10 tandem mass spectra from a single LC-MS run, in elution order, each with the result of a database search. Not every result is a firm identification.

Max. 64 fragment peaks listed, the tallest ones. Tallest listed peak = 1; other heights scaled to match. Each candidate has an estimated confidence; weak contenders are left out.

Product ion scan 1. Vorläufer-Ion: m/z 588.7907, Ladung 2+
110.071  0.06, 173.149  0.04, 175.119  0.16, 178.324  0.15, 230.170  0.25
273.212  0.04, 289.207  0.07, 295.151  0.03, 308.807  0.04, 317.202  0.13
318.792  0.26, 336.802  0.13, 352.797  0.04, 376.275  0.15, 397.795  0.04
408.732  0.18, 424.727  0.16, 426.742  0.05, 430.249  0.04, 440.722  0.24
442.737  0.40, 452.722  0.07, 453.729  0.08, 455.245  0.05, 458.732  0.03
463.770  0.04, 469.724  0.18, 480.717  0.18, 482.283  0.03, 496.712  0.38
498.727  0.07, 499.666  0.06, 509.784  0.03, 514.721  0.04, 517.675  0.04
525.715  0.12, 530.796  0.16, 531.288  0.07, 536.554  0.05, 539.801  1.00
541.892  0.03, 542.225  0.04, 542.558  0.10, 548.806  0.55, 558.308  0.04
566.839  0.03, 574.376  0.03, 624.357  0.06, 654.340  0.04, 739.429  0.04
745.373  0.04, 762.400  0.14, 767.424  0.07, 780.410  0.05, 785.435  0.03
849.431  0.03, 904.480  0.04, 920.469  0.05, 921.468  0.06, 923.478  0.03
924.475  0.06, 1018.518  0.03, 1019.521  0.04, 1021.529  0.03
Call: [+229.1629]-SC[+45.9877]SAAGLHR
Match confidence: 0.90
From protein: 5'-AMP-activated protein kinase catalytic subunit alpha-2 (Prkaa2, Q8BRK8); Position in protein: 489-497; Order taken from the database: C2-S3, G6-H8
What each peak is:
y1	175.119
y4	482.283
y6	624.357
b1	317.202
y2-NH3	295.151
a1	289.207
imm H	110.071
intact tag	230.170

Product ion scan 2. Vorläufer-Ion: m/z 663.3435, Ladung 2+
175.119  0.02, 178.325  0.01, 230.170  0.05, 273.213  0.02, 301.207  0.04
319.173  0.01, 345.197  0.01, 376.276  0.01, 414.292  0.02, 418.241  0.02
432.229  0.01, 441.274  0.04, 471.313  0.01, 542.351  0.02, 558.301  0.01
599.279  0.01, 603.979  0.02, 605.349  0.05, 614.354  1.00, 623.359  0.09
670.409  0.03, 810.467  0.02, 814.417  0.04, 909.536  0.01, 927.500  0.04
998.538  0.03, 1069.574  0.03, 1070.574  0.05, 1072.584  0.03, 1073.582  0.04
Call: [+229.1629]-ALGAQAS[+79.9663]VGSR
Match confidence: 0.99
From protein: BRISC and BRCA1-A complex member 1 (Babam1, Q3UI43); Position in protein: 42-52; Order taken from the database: A6-S7, G9-S10
What each peak is:
y1	175.119
y3	319.173
y4	418.241
b1	301.207
b2	414.292
b3	471.313
b4	542.351
b5	670.409
y6-H3PO4	558.301
y9-H3PO4	814.417
y10-H3PO4	927.500
b7-H3PO4	810.467
b8-H3PO4	909.536
a1	273.213
precursor-H3PO4++	614.354
intact tag	230.170

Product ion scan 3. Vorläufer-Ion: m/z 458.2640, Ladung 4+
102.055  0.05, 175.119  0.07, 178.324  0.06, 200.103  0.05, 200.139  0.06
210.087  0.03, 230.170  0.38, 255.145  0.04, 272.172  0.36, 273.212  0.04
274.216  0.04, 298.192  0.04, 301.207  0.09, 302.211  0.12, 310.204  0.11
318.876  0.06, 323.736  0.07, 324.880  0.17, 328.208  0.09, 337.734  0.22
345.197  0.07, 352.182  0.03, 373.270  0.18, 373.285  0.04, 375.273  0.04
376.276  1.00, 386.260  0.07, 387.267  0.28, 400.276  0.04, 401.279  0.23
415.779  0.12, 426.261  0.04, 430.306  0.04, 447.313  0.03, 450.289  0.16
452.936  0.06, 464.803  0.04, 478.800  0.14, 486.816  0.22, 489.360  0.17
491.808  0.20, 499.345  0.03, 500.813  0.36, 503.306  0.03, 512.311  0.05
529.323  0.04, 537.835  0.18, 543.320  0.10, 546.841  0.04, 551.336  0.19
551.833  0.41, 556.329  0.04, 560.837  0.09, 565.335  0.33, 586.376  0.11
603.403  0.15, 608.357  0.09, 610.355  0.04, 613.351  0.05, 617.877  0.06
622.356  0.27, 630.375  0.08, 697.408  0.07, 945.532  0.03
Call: [+229.1629]-SK[+229.1629]VGS[+79.9663]TENIK[+229.1629]
Match confidence: 0.95
From protein: Microtubule-associated protein 4 (Map4, P27546); Position in protein: 910-919; Order taken from the database: S1-K2, S5-E7
What each peak is:
y1	376.276
y2	489.360
y3	603.403
b2++	337.734
b3++	387.267
b4++	415.779
y3-NH3	586.376
b5-H3PO4++	450.289
b6-H3PO4++	500.813
b7-H3PO4++	565.335
b8-H3PO4++	622.356
imm E	102.055
intact tag	230.170

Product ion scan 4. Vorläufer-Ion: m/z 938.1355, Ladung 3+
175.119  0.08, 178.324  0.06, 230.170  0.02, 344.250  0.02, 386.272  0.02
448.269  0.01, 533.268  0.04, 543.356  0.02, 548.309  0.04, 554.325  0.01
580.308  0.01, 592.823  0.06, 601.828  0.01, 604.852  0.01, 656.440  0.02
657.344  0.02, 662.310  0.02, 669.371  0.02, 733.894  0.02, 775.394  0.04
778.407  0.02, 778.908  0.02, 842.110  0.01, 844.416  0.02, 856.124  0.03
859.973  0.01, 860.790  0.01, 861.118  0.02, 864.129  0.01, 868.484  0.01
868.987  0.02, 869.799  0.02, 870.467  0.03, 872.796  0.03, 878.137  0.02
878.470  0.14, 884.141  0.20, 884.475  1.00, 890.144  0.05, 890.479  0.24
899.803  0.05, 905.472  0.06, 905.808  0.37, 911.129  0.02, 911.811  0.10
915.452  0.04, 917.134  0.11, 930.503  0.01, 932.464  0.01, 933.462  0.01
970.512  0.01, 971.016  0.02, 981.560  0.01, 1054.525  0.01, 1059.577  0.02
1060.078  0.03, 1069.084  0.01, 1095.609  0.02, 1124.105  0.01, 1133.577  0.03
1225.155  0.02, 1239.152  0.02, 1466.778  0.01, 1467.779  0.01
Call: [+229.1629]-RANLM[+15.9949]QAEIEELRAS[+79.9663]LEQTER
Match confidence: 0.90
From protein: Myosin-4 (Myh4, Q5SX39); Position in protein: 1681-1701; Order taken from the database: A2-E8, I9-S15, Q18-E20
What each peak is:
y1	175.119
y4	533.268
y5	662.310
y6	775.394
b1	386.272
b8++	580.308
y7-H3PO4	844.416
y8-H3PO4	915.452
y10-H3PO4++	592.823
y11-H3PO4++	657.344
y13-H3PO4++	778.407
b3-NH3	554.325
b8-CH4SO	1095.609
b11-CH4SO	1466.778
b15-H3PO4++	970.512
a3	543.356
precursor-H3PO4+++	905.472
precursor-NH3+++	932.464
intact tag	230.170
y13-H3PO4++ iso1	778.908
b15-H3PO4++ iso1	971.016
b11-CH4SO iso1	1467.779

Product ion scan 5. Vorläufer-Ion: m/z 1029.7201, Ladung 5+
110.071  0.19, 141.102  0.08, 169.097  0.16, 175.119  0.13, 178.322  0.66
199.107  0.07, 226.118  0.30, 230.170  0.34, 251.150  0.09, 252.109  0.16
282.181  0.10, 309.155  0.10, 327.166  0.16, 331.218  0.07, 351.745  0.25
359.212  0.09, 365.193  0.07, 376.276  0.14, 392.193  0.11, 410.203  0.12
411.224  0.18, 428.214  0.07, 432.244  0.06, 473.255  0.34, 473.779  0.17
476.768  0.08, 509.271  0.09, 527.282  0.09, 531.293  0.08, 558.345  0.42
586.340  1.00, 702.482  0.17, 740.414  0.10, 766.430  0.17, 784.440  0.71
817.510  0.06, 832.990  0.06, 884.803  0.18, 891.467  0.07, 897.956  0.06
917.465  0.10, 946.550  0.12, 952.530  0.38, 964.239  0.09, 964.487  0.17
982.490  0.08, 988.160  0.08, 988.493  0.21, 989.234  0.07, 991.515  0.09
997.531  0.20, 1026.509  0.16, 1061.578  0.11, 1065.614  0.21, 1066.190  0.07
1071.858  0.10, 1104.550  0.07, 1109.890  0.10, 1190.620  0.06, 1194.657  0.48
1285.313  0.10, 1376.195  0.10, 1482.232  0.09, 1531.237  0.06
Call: [+229.1629]-ENIPTPALEPQTTVIHNPDGNK[+229.1629]ESTES[+79.9663]SNTTIEDEDVK[+229.1629]AR
Match confidence: 0.15
Also possible: [+229.1629]-ENIPTPALEPQTTVIHNPDGNK[+229.1629]ESTESS[+79.9663]NTTIEDEDVK[+229.1629]AR (0.15); [+229.1629]-ENIPTPALEPQTTVIHNPDGNK[+229.1629]ES[+79.9663]TESSNTTIEDEDVK[+229.1629]AR (0.15); [+229.1629]-ENIPTPALEPQTTVIHNPDGNK[+229.1629]ESTESSNTT[+79.9663]IEDEDVK[+229.1629]AR (0.10); something unlisted (0.45)
Localization is not certain.
What each peak is for the first candidate:
y1	175.119
y4	702.482
y4++	351.745
y5	817.510
y6	946.550
y6++	473.779
y7	1061.578
y7++	531.293
y8	1190.620
b1	359.212
b2	473.255
b3	586.340
b5	784.440
b7	952.530
b8	1065.614
b9	1194.657
b5-H2O	766.430
a1	331.218
a3	558.345
int. PA-CO	141.102
int. PA	169.097
int. PT	199.107
int. PQ	226.118
int. IH	251.150
int. HN	252.109
int. PAL	282.181
int. PQT-H2O	309.155
int. PQT	327.166
int. IHN	365.193
int. PALE	411.224
int. PQTT	428.214
int. PQTTV	527.282
imm H	110.071
intact tag	230.170

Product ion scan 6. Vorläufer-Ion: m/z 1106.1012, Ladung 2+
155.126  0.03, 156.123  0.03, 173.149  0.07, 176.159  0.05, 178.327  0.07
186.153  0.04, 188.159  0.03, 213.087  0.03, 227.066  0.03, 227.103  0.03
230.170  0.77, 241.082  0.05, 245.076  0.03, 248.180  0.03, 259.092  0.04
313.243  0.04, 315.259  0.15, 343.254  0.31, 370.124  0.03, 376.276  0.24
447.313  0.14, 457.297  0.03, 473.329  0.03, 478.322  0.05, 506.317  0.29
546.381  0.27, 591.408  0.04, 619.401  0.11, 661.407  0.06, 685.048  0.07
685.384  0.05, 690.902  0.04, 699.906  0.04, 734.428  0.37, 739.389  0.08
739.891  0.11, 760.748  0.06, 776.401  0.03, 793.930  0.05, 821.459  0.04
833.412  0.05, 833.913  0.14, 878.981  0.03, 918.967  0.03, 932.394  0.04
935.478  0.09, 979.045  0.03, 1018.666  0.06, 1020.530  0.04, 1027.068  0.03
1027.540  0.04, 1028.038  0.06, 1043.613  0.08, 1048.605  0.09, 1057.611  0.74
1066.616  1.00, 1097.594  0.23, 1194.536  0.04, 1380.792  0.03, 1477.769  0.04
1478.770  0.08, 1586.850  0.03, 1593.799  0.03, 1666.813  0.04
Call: [+229.1629]-LYIDSY[+79.9663]EK[+229.1629]DVAK[+229.1629]
Match confidence: 0.99
From protein: Phosphoglucomutase-1 (Pgm1, Q9D0F9); Position in protein: 516-527; Order taken from the database: Y6-E7
What each peak is:
y1	376.276
y2	447.313
y3	546.381
y4	661.407
y5	1018.666
y8	1477.769
y8++	739.389
b1	343.254
b2	506.317
b3	619.401
b4	734.428
b5	821.459
b9++	833.412
a1	315.259
a2	478.322
a3	591.408
precursor-NH3++	1097.594
intact tag	230.170
y8++ iso1	739.891

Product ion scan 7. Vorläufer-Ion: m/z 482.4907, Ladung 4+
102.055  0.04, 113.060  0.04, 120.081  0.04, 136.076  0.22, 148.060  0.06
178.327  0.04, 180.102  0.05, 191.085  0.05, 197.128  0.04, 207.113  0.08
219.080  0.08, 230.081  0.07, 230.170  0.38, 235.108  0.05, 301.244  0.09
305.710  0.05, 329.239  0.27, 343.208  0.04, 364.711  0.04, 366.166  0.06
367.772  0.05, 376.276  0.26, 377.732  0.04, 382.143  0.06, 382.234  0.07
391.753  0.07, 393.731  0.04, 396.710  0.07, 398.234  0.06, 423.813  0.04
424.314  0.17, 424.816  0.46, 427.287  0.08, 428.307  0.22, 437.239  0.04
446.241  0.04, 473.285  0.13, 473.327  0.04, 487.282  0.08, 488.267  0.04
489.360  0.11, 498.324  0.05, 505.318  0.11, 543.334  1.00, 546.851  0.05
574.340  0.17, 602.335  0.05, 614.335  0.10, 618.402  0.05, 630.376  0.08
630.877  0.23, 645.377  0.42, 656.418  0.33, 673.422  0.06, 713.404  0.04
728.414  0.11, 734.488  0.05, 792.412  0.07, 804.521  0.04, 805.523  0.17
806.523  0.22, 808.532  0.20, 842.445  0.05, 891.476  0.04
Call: [+229.1629]-VVDLM[+15.9949]AYM[+15.9949]AS[+79.9663]K[+229.1629]E
Match confidence: 0.98
Order taken from the database: M5-S10
What each peak is:
y1	148.060
y2	505.318
b1	329.239
b2	428.307
b3	543.334
b4	656.418
y3-H3PO4	574.340
y4-H3PO4	645.377
y5-H3PO4	792.412
y5-H3PO4++	396.710
a1	301.244
int. M[+15.9949]AY	382.143
imm E	102.055
imm Y	136.076
intact tag	230.170

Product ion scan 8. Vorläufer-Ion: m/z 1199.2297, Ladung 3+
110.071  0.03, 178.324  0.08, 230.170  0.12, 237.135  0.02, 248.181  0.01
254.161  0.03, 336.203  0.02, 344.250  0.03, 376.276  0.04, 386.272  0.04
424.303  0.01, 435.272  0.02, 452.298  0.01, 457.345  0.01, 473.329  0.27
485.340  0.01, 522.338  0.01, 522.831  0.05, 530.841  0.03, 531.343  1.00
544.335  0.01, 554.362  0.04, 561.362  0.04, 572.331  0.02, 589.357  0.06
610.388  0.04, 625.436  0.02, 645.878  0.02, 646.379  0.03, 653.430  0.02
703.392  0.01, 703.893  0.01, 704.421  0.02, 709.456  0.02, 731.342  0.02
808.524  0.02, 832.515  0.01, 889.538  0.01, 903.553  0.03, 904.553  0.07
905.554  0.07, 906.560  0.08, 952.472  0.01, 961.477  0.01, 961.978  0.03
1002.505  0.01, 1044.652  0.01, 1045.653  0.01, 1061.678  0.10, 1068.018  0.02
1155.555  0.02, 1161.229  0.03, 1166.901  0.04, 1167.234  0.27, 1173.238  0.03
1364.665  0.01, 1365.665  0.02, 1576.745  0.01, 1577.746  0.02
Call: [+229.1629]-RVS[+79.9663]VC[+45.9877]AETFNPDEEEEDNDPRVVHPK[+229.1629]
Match confidence: 0.95
From protein: cAMP-dependent protein kinase type II-alpha regulatory subunit (Prkar2a, P12367); Position in protein: 94-119; Order taken from the database: S3-D12, N18-D19, P20-R21
What each peak is:
y1	376.276
y2	473.329
y3	610.388
y4	709.456
y5	808.524
y7	1061.678
y7++	531.343
y9++	645.878
y10++	703.392
y14++	961.477
b1	386.272
b2	485.340
y7-NH3	1044.652
y7-NH3++	522.831
y14-H2O++	952.472
b3-H3PO4	554.362
b4-H3PO4	653.430
b7-H3PO4	1002.505
b10-H3PO4	1364.665
b12-H3PO4	1576.745
a2	457.345
int. VH	237.135
int. PR	254.161
int. VVH	336.203
int. PRVV	452.298
int. PRVVH	589.357
imm H	110.071
intact tag	230.170
y9++ iso1	646.379
y10++ iso1	703.893
y14++ iso1	961.978
y7-NH3 iso1	1045.653
b10-H3PO4 iso1	1365.665
b12-H3PO4 iso1	1577.746

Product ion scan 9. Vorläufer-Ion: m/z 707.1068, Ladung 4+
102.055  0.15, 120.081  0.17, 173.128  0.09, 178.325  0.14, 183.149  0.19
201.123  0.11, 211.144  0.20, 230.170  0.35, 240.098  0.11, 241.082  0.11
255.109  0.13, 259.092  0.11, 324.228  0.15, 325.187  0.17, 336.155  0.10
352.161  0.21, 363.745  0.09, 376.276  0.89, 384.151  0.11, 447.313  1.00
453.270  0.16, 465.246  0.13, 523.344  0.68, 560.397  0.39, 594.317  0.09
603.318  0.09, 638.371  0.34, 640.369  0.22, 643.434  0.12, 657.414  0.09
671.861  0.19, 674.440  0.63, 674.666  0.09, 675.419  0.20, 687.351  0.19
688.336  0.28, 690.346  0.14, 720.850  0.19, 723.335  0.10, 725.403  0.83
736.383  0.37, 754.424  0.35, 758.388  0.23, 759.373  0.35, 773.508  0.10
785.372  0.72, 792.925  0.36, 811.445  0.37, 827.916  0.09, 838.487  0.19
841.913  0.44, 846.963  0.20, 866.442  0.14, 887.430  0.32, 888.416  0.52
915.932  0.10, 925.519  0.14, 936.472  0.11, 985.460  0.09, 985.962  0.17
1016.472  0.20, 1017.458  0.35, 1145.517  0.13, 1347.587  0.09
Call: [+229.1629]-ISAS[+79.9663]SATRELDELM[+15.9949]ASLSDFK[+229.1629]
Match confidence: 0.35
Also possible: [+229.1629]-IS[+79.9663]ASSATRELDELM[+15.9949]ASLSDFK[+229.1629] (0.35); [+229.1629]-ISASS[+79.9663]ATRELDELM[+15.9949]ASLSDFK[+229.1629] (0.25)
Localization is not certain.
From protein: Paxillin (Pxn, Q8VI36); Position in protein: 257-277
What each peak is for the first candidate:
y1	376.276
y2	523.344
y3	638.371
y4	725.403
y5	838.487
y6	925.519
b11++	720.850
b12++	785.372
b13++	841.913
b11-H3PO4++	671.861
b12-H3PO4++	736.383
b13-H3PO4++	792.925
b14-H3PO4++	866.442
b16-H2O++	985.460
imm E	102.055
imm F	120.081
intact tag	230.170
b16-H2O++ iso1	985.962
Probably co-isolated: [+229.1629]-QAEEAEEQSNVNLAK[+229.1629] (3+), giving y2 447.313, y3 560.397, y4 674.440, b4 687.351, b5 758.388, y5 773.508, b6 887.430, b7 1016.472

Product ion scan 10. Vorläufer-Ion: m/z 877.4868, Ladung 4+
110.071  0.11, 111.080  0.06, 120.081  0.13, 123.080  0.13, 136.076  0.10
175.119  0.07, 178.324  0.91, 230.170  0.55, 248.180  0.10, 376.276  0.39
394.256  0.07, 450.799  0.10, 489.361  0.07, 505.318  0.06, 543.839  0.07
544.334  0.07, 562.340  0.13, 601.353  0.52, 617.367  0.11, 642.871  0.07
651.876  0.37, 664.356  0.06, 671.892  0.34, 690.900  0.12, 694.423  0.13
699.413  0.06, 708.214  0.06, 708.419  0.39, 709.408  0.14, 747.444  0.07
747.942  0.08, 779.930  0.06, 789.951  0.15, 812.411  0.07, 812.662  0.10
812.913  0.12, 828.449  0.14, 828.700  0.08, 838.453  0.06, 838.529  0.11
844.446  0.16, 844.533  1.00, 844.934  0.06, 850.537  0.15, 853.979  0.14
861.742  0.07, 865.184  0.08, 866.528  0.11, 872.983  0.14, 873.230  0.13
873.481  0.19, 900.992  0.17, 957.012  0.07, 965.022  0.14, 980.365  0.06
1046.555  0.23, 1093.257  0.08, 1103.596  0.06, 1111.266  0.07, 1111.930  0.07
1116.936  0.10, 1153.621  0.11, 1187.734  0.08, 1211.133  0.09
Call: [+229.1629]-AK[+229.1629]ELWDTLYQLETDK[+229.1629]FEFGEK[+229.1629]
Match confidence: 0.99
From protein: Troponin T, fast skeletal muscle (Tnnt3, Q9QZ47); Position in protein: 214-234; Order taken from the database: A1-E3, T13-D14, K15-F16
What each peak is:
y1	376.276
y2	505.318
y3	562.340
y4	709.408
y5	838.453
y7++	671.892
y9++	779.930
y10++	844.446
y11++	900.992
y12++	965.022
y13++	1046.555
y15++	1153.621
y16++	1211.133
b3++	394.256
b4++	450.799
b5++	543.839
b6++	601.353
b7++	651.876
b8++	708.419
b9++	789.951
b10++	853.979
y3-H2O	544.334
b7-H2O++	642.871
b8-H2O++	699.413
precursor-H2O++++	872.983
precursor-NH3++++	873.230
imm F	120.081
imm Y	136.076
intact tag	230.170
precursor-NH3++++ iso1	873.481

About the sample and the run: The sample analysed here came from Mus musculus. Conditions of this sample: strain: C57BL/6J; material: quadriceps muscle; extract: TiO2 phosphopeptide enrichment (acetyl-lysine flow-through); sex: male; mixed groups: young, aged, aged + Corylin, pooled reference. Protease for the digest: trypsin. What were the spectra measured on? Orbitrap Fusion Lumos.